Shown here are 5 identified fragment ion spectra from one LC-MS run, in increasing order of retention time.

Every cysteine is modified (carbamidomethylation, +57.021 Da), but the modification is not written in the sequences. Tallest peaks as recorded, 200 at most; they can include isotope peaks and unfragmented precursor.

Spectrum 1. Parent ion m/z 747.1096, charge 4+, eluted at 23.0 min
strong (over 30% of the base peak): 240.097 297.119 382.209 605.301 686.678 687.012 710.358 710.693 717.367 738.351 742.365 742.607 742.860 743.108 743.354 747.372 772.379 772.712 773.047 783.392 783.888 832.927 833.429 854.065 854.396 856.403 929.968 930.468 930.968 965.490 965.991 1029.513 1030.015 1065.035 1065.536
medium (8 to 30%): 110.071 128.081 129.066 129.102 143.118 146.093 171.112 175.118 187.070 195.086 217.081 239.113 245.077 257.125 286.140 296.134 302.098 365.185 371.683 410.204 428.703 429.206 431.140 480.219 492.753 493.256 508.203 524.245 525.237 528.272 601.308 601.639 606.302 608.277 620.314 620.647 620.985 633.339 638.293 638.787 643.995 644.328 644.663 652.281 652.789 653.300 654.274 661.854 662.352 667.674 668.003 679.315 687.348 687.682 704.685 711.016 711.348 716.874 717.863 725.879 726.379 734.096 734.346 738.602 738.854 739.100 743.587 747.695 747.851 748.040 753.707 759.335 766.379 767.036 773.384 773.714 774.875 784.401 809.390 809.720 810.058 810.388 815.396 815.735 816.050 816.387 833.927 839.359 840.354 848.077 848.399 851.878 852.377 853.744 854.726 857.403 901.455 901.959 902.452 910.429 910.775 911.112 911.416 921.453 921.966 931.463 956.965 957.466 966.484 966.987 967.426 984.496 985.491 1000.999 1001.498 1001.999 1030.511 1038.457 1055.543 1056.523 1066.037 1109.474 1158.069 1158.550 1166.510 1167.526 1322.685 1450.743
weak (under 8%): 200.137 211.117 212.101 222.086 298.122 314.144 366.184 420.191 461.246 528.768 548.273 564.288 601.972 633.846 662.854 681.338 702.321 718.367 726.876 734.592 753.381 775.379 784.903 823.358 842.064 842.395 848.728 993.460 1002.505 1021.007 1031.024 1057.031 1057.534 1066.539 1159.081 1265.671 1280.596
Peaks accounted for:
* 175.118 = y1 +R
* 461.246 = y4 +QGT
* 548.273 = y5 +S
* 605.301 = y6 +G
* 742.365 = y7 +H
* 371.683 = y7 2+
* 856.403 = y8 +N
* 428.703 = y8 2+
* 286.140 = y8 3+
* 984.496 = y9 +K
* 492.753 = y9 2+
* 1055.543 = y10 +A
* 528.272 = y10 2+
* 1265.671 = y12 +PL
* 633.339 = y12 2+
* 1322.685 = y13 +G
* 661.854 = y13 2+
* 1450.743 = y14 +Q
* 725.879 = y14 2+
* 783.392 = y15 2+ +D
* 832.927 = y16 2+ +V
* 901.455 = y17 2+ +H
* 601.308 = y17 3+
* 929.968 = y18 2+ +G
* 620.314 = y18 3+
* 965.490 = y19 2+ +A
* 643.995 = y19 3+
* 1000.999 = y20 2+ +A
* 667.674 = y20 3+
* 1029.513 = y21 2+ +G
* 686.678 = y21 3+
* 1065.035 = y22 2+ +A
* 710.358 = y22 3+
* 753.381 = y23 3+ +E
* 1158.069 = y24 2+ +G
* 772.379 = y24 3+
* 815.396 = y25 3+ +E
* 853.744 = y26 3+ +D
* 910.429 = y28 3+ +GL
* 257.125 = b2 +QQ
* 314.144 = b3 +G
* 420.191 = y8-NH3 2+
* 716.874 = y14-H2O 2+
* 717.367 = y14-NH3 2+
* 774.875 = y15-NH3 2+
* 921.453 = y18-NH3 2+
* 956.965 = y19-NH3 2+
* 1021.007 = y21-NH3 2+
* 239.113 = b2-H2O
* 240.097 = b2-NH3
* 296.134 = b3-H2O
* 297.119 = b3-NH3
* 410.204 = b4-NH3
* 524.245 = b5-H2O
* 525.237 = b5-NH3
* 654.274 = b6-NH3
* 839.359 = b8-H2O
* 967.426 = b10-H2O
* 1038.457 = b11-H2O
* 1109.474 = b12-H2O
* 1166.510 = b13-H2O
* 652.281 = b14-H2O 2+
* 702.321 = b15-NH3 2+
* 759.335 = b16-H2O 2+
* 823.358 = b17-H2O 2+
* 851.878 = b18-H2O 2+
* 852.377 = b18-NH3 2+
* 1056.523 = b22-H2O 2+
* 742.607 = precursor-H2O 4+
* 742.860 = precursor-NH3 4+
* 129.066 = internal AG
* 143.118 = internal GL-CO
* 171.112 = internal GL
* 187.070 = internal EG
* 195.086 = internal GH
* 200.137 = internal AK
* 217.081 = internal DE-CO
* 245.077 = internal DE
* 302.098 = internal DEG
* 431.140 = internal DEGE
* 480.219 = internal HVDQ
* 110.071 = H immonium
* 298.122 = b3-NH3 M+1
* 429.206 = y8 2+ M+1
* 493.256 = y9 2+ M+1
* 601.639 = y17 3+ M+1
* 601.972 = y17 3+ M+2
* 606.302 = y6 M+1
* 620.647 = y18 3+ M+1
* 620.985 = y18 3+ M+2
* 633.846 = y12 2+ M+1
* 644.328 = y19 3+ M+1
* 644.663 = y19 3+ M+2
* 652.789 = b14-H2O 2+ M+1
* 662.352 = y13 2+ M+1
* 662.854 = y13 2+ M+2
* 668.003 = y20 3+ M+1
* 687.012 = y21 3+ M+1
* 687.348 = y21 3+ M+2
* 687.682 = y21 3+ M+3
* 710.693 = y22 3+ M+1
* 717.863 = y14-NH3 2+ M+1
* 718.367 = y14-NH3 2+ M+2
* 726.379 = y14 2+ M+1
* 726.876 = y14 2+ M+2
* 743.108 = precursor-NH3 4+ M+1
* 743.354 = precursor-NH3 4+ M+2
* 772.712 = y24 3+ M+1
* 773.047 = y24 3+ M+2
* 773.384 = y24 3+ M+3
* 775.379 = y15-NH3 2+ M+1
* 783.888 = y15 2+ M+1
* 815.735 = y25 3+ M+1
* 833.429 = y16 2+ M+1
* 833.927 = y16 2+ M+2
* 857.403 = y8 M+1
* 901.959 = y17 2+ M+1
* 930.468 = y18 2+ M+1
* 930.968 = y18 2+ M+2
* 931.463 = y18 2+ M+3
* 957.466 = y19-NH3 2+ M+1
* 965.991 = y19 2+ M+1
* 966.484 = y19 2+ M+2
* 966.987 = y19 2+ M+3
* 1001.498 = y20 2+ M+1
* 1001.999 = y20 2+ M+2
* 1002.505 = y20 2+ M+3
* 1030.015 = y21 2+ M+1
* 1030.511 = y21 2+ M+2
* 1057.031 = b22-H2O 2+ M+1
* 1057.534 = b22-H2O 2+ M+2
* 1065.536 = y22 2+ M+1
* 1066.037 = y22 2+ M+2
* 1066.539 = y22 2+ M+3
Peptide call: QQGLDEGEAGAAGHVDQGPLAKNHGSQGTR (99%)
Molecular formula: C121H193N43O46
Calculated mass: 2984.4085 Da
Matched intensity: 76%
Residues the ladder does not order: P19-L20, Q27-T29

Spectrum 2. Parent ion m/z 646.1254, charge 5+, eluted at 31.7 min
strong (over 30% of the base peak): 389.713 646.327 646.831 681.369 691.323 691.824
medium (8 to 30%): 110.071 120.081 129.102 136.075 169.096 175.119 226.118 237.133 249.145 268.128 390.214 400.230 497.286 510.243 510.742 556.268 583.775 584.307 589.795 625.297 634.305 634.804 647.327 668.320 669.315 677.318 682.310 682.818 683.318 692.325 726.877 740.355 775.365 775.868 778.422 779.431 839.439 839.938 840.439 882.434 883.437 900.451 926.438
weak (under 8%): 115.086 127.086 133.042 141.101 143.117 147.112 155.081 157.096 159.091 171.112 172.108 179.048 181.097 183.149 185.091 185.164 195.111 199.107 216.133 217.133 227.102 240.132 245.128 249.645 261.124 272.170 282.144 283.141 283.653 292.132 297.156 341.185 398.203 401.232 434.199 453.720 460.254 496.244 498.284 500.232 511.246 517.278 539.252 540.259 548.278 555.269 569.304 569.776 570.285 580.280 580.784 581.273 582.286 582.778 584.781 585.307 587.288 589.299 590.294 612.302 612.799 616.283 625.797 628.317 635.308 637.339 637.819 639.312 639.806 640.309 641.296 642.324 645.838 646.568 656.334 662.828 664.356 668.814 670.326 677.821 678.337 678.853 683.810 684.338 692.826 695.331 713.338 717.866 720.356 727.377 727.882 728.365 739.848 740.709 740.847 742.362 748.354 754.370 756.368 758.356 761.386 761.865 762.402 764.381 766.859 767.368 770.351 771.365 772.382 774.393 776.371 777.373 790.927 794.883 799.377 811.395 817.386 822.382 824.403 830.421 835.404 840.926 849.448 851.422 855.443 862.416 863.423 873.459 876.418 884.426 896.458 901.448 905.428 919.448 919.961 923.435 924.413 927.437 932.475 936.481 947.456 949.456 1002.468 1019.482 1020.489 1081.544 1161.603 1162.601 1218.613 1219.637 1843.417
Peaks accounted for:
* 175.119 = y1 +R
* 400.230 = y4 +PAG
* 497.286 = y5 +P
* 249.145 = y5 2+
* 584.307 = y6 +S
* 681.369 = y7 +P
* 341.185 = y7 2+
* 778.422 = y8 +P
* 389.713 = y8 2+
* 849.448 = y9 +A
* 936.481 = y10 +S
* 1161.603 = y12 +PQ
* 1218.613 = y13 +G
* 790.927 = y16 2+ +FSK
* 839.439 = y17 2+ +P
* 555.269 = b4
* 754.370 = b6 +QA
* 882.434 = b7 +Q
* 1019.482 = b8 +H
* 510.243 = b8 2+
* 583.775 = b9 2+ +F
* 634.305 = b10 2+ +T
* 691.323 = b11 2+ +N
* 739.848 = b12 2+ +P
* 775.365 = b13 2+ +A
* 764.381 = b20 3+
* 283.653 = y6-H2O 2+
* 761.386 = y8-NH3
* 919.448 = y10-NH3
* 830.421 = y17-H2O 2+
* 237.133 = b2-NH3
* 1002.468 = b8-NH3
* 625.297 = b10-H2O 2+
* 682.310 = b11-H2O 2+
* 766.859 = b13-NH3 2+
* 127.086 = internal GP-CO
* 141.101 = internal PA-CO
* 155.081 = internal GP
* 157.096 = internal PS-CO
* 169.096 = internal PA
* 185.091 = internal PS
* 195.111 = internal PP
* 216.133 = internal SK
* 217.133 = internal PF-CO
* 226.118 = internal PQ
* 245.128 = internal PF
* 282.144 = internal PPS
* 283.141 = internal NPA
* 460.254 = internal PFSK
* 517.278 = internal PFSKG
* 110.071 = H immonium
* 120.081 = F immonium
* 159.091 = W immonium
* 249.645 = y5 2+ M+1
* 390.214 = y8 2+ M+1
* 401.232 = y4 M+1
* 498.284 = y5 M+1
* 510.742 = b8 2+ M+1
* 511.246 = b8 2+ M+2
* 585.307 = y6 M+1
* 625.797 = b10-H2O 2+ M+1
* 634.804 = b10 2+ M+1
* 635.308 = b10 2+ M+2
* 682.818 = b11-H2O 2+ M+1
* 683.318 = b11-H2O 2+ M+2
* 691.824 = b11 2+ M+1
* 692.325 = b11 2+ M+2
* 692.826 = b11 2+ M+3
* 740.355 = b12 2+ M+1
* 775.868 = b13 2+ M+1
* 776.371 = b13 2+ M+2
* 779.431 = y8 M+1
* 839.938 = y17 2+ M+1
* 840.439 = y17 2+ M+2
* 883.437 = b7 M+1
* 1020.489 = b8 M+1
* 1162.601 = y12 M+1
Peptide call: RPWDQAQHFTNPAPFSKGPQSAPPSPPAGR (99%)
Molecular formula: C145H212N44O41
Calculated mass: 3225.5857 Da
Matched intensity: 55%
Residues the ladder does not order: R1-D4, Q5-A6, F15-K17, P19-Q20, P27-G29

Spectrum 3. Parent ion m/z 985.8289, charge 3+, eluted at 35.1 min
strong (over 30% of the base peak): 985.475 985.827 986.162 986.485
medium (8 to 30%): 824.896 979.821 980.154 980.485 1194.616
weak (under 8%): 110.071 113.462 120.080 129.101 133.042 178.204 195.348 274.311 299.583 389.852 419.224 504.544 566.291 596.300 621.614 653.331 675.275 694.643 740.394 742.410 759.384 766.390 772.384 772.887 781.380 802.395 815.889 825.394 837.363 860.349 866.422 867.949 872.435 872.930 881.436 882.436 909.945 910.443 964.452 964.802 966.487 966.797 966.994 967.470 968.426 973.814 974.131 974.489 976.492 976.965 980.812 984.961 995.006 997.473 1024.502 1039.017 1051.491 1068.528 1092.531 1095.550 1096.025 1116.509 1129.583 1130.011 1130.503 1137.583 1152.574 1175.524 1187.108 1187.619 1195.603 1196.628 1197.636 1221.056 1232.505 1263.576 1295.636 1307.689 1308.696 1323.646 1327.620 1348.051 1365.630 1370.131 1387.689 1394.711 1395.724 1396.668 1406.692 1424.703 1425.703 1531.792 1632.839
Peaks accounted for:
* 419.224 = y5
* 566.291 = y6 +F
* 653.331 = y7 +S
* 967.470 = y10 +SNL
* 1024.502 = y11 +G
* 1137.583 = y12 +L
* 1194.616 = y13 +G
* 1307.689 = y14 +L
* 1394.711 = y15 +S
* 1531.792 = y16 +H
* 766.390 = y16 2+
* 1632.839 = y17 +T
* 740.394 = b7
* 997.473 = b9 +PC
* 1323.646 = b13
* 1424.703 = b14 +T
* 781.380 = b15 2+ +H
* 824.896 = b16 2+ +S
* 881.436 = b17 2+ +L
* 909.945 = b18 2+ +G
* 966.487 = b19 2+ +L
* 995.006 = b20 2+ +G
* 1095.550 = b22 2+ +SN
* 1195.603 = b24 2+ +LS
* 129.101 = y1-H2O
* 1051.491 = y22-NH3 2+
* 1406.692 = b14-H2O
* 772.384 = b15-H2O 2+
* 815.889 = b16-H2O 2+
* 872.435 = b17-H2O 2+
* 1396.668 = b29-NH3 2+
* 979.821 = precursor-H2O 3+
* 985.827 = precursor 3+
* 110.071 = H immonium
* 120.080 = F immonium
* 133.042 = C(cam) immonium
* 772.887 = b15-H2O 2+ M+1
* 825.394 = b16 2+ M+1
* 872.930 = b17-H2O 2+ M+1
* 910.443 = b18 2+ M+1
* 966.994 = b19 2+ M+1
* 980.154 = precursor-H2O 3+ M+1
* 980.485 = precursor-H2O 3+ M+2
* 980.812 = precursor-H2O 3+ M+3
* 986.162 = precursor 3+ M+1
* 1308.696 = y14 M+1
* 1395.724 = y15 M+1
* 1425.703 = b14 M+1
Peptide call: RPAVTSQPCPSAATHSLGLGSNLSFGSGAK (90%)
Molecular formula: C125H203N39O42S
Calculated mass: 2954.4669 Da
Matched intensity: 55%
Residues the ladder does not order: R1-Q7, P8-C9, P10-A13, S21-N22, G26-K30

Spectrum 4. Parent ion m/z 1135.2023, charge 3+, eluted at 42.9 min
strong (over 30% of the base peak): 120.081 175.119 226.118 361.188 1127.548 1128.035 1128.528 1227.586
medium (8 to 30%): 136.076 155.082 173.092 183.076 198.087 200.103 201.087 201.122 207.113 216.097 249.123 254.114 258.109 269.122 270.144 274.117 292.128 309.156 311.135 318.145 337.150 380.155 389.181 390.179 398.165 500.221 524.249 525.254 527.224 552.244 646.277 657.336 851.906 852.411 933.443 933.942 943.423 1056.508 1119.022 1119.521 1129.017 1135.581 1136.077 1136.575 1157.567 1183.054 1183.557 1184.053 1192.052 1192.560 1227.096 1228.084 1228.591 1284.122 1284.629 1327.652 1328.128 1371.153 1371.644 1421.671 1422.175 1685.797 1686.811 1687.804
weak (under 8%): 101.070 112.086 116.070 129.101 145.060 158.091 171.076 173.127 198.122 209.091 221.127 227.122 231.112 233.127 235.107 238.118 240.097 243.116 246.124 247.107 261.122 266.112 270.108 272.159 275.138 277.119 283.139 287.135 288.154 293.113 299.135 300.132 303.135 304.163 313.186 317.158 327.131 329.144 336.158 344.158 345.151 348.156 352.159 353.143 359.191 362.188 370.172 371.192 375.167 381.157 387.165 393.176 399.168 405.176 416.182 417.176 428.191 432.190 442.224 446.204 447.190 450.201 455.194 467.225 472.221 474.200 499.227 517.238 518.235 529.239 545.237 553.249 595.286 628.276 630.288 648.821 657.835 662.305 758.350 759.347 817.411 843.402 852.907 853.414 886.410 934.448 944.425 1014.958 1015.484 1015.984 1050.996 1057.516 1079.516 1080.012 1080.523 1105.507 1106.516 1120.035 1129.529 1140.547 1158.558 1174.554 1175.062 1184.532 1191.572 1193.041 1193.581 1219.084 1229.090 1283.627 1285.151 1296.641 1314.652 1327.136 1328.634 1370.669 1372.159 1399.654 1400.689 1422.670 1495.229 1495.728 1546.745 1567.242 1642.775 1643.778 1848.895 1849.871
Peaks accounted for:
* 175.119 = y1 +R
* 304.163 = y2 +E
* 467.225 = y3 +Y
* 595.286 = y4 +Q
* 758.350 = y5 +Y
* 886.410 = y6 +Q
* 943.423 = y7 +G
* 472.221 = y7 2+
* 1056.508 = y8 +L
* 1157.567 = y9 +T
* 657.336 = y10 2+ +R
* 851.906 = y13 2+ +PYE
* 933.443 = y14 2+ +Y
* 1014.958 = y15 2+ +Y
* 1127.548 = y18 2+ +PGA
* 1191.572 = y19 2+ +Q
* 1227.096 = y20 2+ +A
* 1283.627 = y21 2+ +L
* 1327.136 = y22 2+ +S
* 1370.669 = y23 2+ +S
* 201.087 = b2 +EA
* 329.144 = b4 +AG
* 416.182 = b5 +S
* 1174.554 = b22 2+
* 158.091 = y1-NH3
* 287.135 = y2-NH3
* 450.201 = y3-NH3
* 1140.547 = y9-NH3
* 1296.641 = y10-NH3
* 648.821 = y10-NH3 2+
* 1685.797 = y13-NH3
* 843.402 = y13-NH3 2+
* 1848.895 = y14-NH3
* 1119.022 = y18-NH3 2+
* 1183.054 = y19-NH3 2+
* 183.076 = b2-H2O
* 254.114 = b3-H2O
* 311.135 = b4-H2O
* 398.165 = b5-H2O
* 545.237 = b6-H2O
* 646.277 = b7-H2O
* 173.092 = a2
* 198.087 = internal AGS-H2O
* 200.103 = internal AAG
* 216.097 = internal AGS
* 226.118 = internal PGA
* 270.144 = internal SSL-H2O
* 272.159 = internal SLA
* 274.117 = internal GSF-H2O
* 283.139 = internal QPG
* 288.154 = internal SSL
* 292.128 = internal GSF
* 313.186 = internal LAQ
* 318.145 = internal SFT-H2O
* 336.158 = internal SFT
* 359.191 = internal SSLA
* 389.181 = internal PGAY
* 393.176 = internal GSFT
* 455.194 = internal YQY
* 552.244 = internal PGAYY
* 101.070 = Q immonium
* 112.086 = R-NH3 immonium
* 120.081 = F immonium
* 136.076 = Y immonium
* 227.122 = internal PGA M+1
* 399.168 = b5-H2O M+1
* 553.249 = internal PGAYY M+1
* 657.835 = y10 2+ M+1
* 759.347 = y5 M+1
* 852.411 = y13 2+ M+1
* 852.907 = y13 2+ M+2
* 853.414 = y13 2+ M+3
* 933.942 = y14 2+ M+1
* 934.448 = y14 2+ M+2
* 944.425 = y7 M+1
* 1057.516 = y8 M+1
* 1119.521 = y18-NH3 2+ M+1
* 1175.062 = b22 2+ M+1
* 1183.557 = y19-NH3 2+ M+1
* 1184.053 = y19-NH3 2+ M+2
* 1284.122 = y21 2+ M+1
* 1284.629 = y21 2+ M+2
* 1686.811 = y13-NH3 M+1
* 1687.804 = y13-NH3 M+2
Peptide call: EAAGSFTSSLAQPGAYYPYERTLGQYQYER (99%)
Molecular formula: C153H219N39O50
Calculated mass: 3402.5793 Da
Matched intensity: 47%
Residues the ladder does not order: E1-A2, A3-G4, F6-T7, P13-A15, P18-E20

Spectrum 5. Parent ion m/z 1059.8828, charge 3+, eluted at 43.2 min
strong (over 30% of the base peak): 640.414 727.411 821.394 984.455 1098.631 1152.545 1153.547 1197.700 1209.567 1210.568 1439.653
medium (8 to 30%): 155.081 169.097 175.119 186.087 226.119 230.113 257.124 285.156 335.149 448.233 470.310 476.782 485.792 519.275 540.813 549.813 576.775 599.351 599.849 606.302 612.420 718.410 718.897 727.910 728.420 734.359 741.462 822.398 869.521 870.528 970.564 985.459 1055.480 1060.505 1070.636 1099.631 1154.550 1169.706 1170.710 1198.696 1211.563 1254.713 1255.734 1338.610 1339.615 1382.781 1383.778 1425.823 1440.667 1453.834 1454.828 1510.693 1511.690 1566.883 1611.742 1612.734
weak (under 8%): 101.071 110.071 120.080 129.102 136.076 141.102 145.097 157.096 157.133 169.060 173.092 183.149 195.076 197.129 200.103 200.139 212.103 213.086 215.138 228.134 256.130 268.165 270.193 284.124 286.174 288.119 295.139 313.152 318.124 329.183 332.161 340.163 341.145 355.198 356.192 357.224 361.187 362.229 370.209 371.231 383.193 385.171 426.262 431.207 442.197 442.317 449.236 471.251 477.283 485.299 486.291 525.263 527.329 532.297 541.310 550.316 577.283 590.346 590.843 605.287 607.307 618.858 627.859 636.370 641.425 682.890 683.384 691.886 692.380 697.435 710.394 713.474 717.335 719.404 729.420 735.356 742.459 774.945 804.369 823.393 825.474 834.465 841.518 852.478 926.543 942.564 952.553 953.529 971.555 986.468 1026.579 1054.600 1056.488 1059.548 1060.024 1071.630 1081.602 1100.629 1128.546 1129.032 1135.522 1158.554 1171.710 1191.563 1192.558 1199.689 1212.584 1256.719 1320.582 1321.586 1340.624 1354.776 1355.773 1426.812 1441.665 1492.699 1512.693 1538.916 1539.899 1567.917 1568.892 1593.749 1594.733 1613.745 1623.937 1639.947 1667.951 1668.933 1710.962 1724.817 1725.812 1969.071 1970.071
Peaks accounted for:
* 175.119 = y1 +R
* 335.149 = y2 +C
* 448.233 = y3 +I
* 519.275 = y4 +A
* 606.302 = y5 +S
* 734.359 = y6 +Q
* 821.394 = y7 +S
* 984.455 = y8 +Y
* 1055.480 = y9 +A
* 1152.545 = y10 +P
* 576.775 = y10 2+
* 1209.567 = y11 +G
* 605.287 = y11 2+
* 1338.610 = y12 +E
* 1439.653 = y13 +T
* 1510.693 = y14 +A
* 1611.742 = y15 +T
* 1724.817 = y16 +L
* 270.193 = b2 +RL
* 357.224 = b3 +S
* 470.310 = b4 +L
* 527.329 = b5 +G
* 640.414 = b6 +L
* 741.462 = b7 +T
* 371.231 = b7 2+
* 869.521 = b8 +Q
* 970.564 = b9 +T
* 485.792 = b9 2+
* 1098.631 = b10 +Q
* 549.813 = b10 2+
* 1197.700 = b11 +V
* 599.351 = b11 2+
* 1254.713 = b12 +G
* 627.859 = b12 2+
* 1382.781 = b13 +Q
* 691.886 = b13 2+
* 727.411 = b14 2+ +A
* 1566.883 = b15 +L
* 1667.951 = b16 +T
* 834.465 = b16 2+
* 1969.071 = b19 +ATE
* 318.124 = y2-NH3
* 431.207 = y3-NH3
* 295.139 = y5-NH3 2+
* 717.335 = y6-NH3
* 804.369 = y7-NH3
* 1135.522 = y10-NH3
* 1191.563 = y11-H2O
* 1492.699 = y14-H2O
* 1593.749 = y15-H2O
* 1594.733 = y15-NH3
* 362.229 = b7-H2O 2+
* 426.262 = b8-H2O 2+
* 952.553 = b9-H2O
* 953.529 = b9-NH3
* 476.782 = b9-H2O 2+
* 1081.602 = b10-NH3
* 540.813 = b10-H2O 2+
* 590.346 = b11-H2O 2+
* 618.858 = b12-H2O 2+
* 682.890 = b13-H2O 2+
* 683.384 = b13-NH3 2+
* 718.410 = b14-H2O 2+
* 718.897 = b14-NH3 2+
* 774.945 = b15-H2O 2+
* 825.474 = b16-H2O 2+
* 442.317 = a4
* 612.420 = a6
* 1070.636 = a10
* 1169.706 = a11
* 1354.776 = a13
* 1639.947 = a16
* 129.102 = internal VG-CO
* 141.102 = internal PA-CO
* 145.097 = internal TA-CO
* 155.081 = internal GP
* 157.096 = internal VG
* 169.097 = internal PA
* 173.092 = internal TA
* 186.087 = internal GQ
* 197.129 = internal LT-H2O
* 200.103 = internal QA
* 200.139 = internal QV-CO
* 212.103 = internal TQ-H2O
* 215.138 = internal LT
* 226.119 = internal GPA
* 228.134 = internal QV
* 230.113 = internal TQ
* 257.124 = internal GQA
* 268.165 = internal ALT-H2O
* 284.124 = internal EGP
* 285.156 = internal QVG
* 286.174 = internal ALT
* 288.119 = internal TEG
* 329.183 = internal TQV
* 332.161 = internal PAY
* 356.192 = internal VGQA
* 370.209 = internal GQAL
* 385.171 = internal TEGP
* 101.071 = Q immonium
* 136.076 = Y immonium
* 449.236 = y3 M+1
* 477.283 = b9-H2O 2+ M+1
* 486.291 = b9 2+ M+1
* 541.310 = b10-H2O 2+ M+1
* 550.316 = b10 2+ M+1
* 577.283 = y10 2+ M+1
* 590.843 = b11-H2O 2+ M+1
* 599.849 = b11 2+ M+1
* 607.307 = y5 M+1
* 719.404 = b14-NH3 2+ M+1
* 727.910 = b14 2+ M+1
* 735.356 = y6 M+1
* 822.398 = y7 M+1
* 870.528 = b8 M+1
* 985.459 = y8 M+1
* 986.468 = y8 M+2
* 1056.488 = y9 M+1
* 1099.631 = b10 M+1
* 1100.629 = b10 M+2
* 1153.547 = y10 M+1
* 1154.550 = y10 M+2
* 1170.710 = a11 M+1
* 1171.710 = a11 M+2
* 1198.696 = b11 M+1
* 1199.689 = b11 M+2
* 1210.568 = y11 M+1
* 1211.563 = y11 M+2
* 1339.615 = y12 M+1
* 1340.624 = y12 M+2
* 1355.773 = a13 M+1
* 1383.778 = b13 M+1
* 1440.667 = y13 M+1
* 1441.665 = y13 M+2
* 1511.690 = y14 M+1
* 1512.693 = y14 M+2
* 1612.734 = y15 M+1
* 1613.745 = y15 M+2
* 1725.812 = y16 M+1
* 1970.071 = b19 M+1
Peptide call: RLSLGLTQTQVGQALTATEGPAYSQSAICR (99%)
Molecular formula: C134H225N41O46S
Calculated mass: 3176.6248 Da
Matched intensity: 84%
Residues the ladder does not order: R1-L2

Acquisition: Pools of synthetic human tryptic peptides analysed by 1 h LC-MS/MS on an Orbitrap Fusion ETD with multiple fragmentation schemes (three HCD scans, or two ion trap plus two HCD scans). Sample details: run type: standard. Method used for fragmentation: HCD. Origin: chemical peptide synthesis.